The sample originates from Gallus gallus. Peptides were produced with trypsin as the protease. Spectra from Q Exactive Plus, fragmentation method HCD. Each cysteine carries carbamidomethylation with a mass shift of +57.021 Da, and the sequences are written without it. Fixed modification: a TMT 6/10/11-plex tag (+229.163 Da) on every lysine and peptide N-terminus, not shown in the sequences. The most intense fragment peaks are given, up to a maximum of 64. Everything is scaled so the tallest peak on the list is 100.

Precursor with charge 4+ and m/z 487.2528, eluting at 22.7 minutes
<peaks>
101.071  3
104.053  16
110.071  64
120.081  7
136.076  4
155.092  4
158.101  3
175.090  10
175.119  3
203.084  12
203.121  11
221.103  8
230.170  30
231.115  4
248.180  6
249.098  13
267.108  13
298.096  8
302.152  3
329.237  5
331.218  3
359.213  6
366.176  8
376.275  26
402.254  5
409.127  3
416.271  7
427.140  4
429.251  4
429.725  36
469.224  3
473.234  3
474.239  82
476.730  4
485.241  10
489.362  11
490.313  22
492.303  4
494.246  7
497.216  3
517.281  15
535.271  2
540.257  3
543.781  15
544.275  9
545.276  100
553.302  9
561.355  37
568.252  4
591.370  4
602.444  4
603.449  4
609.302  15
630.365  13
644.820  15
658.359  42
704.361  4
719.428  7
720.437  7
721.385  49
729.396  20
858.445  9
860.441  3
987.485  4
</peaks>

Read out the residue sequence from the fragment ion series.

The precursor sits at m/z 487.2528 with charge 4+, so the neutral mass is 1944.982 Da.

y ions in order from the C-terminus, measured from water plus a proton (19.018):
y1 376.275: +357.257 = K(+229.16)
y2 490.313: +114.038 = N
y3 561.355: +71.042 = A
y4 721.385: +160.030 = C(+57.02)
y5 858.445: +137.060 = H
y6 987.485: +129.040 = E
Gap from the last y ion to MH+: 958.50 = a gap, left open

From a start of one proton (1.007), the b ions read from the N-terminal end:
b1 359.213: +358.206 = E with the terminal +229.16
b2 474.239: +115.026 = D
b3 545.276: +71.037 = A
b4 658.359: +113.083 = L/I
b5 729.396: +71.037 = A
b6 860.441: +131.045 = M

b 860.441 plus y 987.485 differs from the neutral mass plus two protons by 99.07 = V

Record: peptide EDALAMVEHCANK, matched; mass 1944.980 Da, calculated. The masses do not tell L from I, so that choice is not read from the ladders.

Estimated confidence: 99%
What each peak is: 545.276 -> b3; 474.239 -> b2; 110.071 -> immonium H; 721.385 -> y4; 658.359 -> b4; 561.355 -> y3; 429.725 -> y5^2; 230.170 -> intact tag; 376.275 -> y1; 490.313 -> y2; 729.396 -> b5; 104.053 -> immonium M; 543.781 -> y7^2; 609.302 -> y8^2; 517.281 -> a3; 644.820 -> y9^2; 267.108 -> int(EH); 249.098 -> int(EH-H2O); 630.365 -> a4; 203.084 -> int(AM); 203.121 -> int(MV-CO); 175.090 -> int(AM-CO); 485.241 -> y6-H2O^2; 858.445 -> y5; 298.096 -> int(HC); 366.176 -> int(VEH); 494.246 -> y6^2; 359.213 -> b1; 704.361 -> y4-NH3; 231.115 -> int(MV); 987.485 -> y6; 427.140 -> int(EHC); 860.441 -> b6; 409.127 -> int(EHC-H2O); 302.152 -> int(AMV); 331.218 -> a1; 497.216 -> int(MVEH); 535.271 -> y7-NH3^2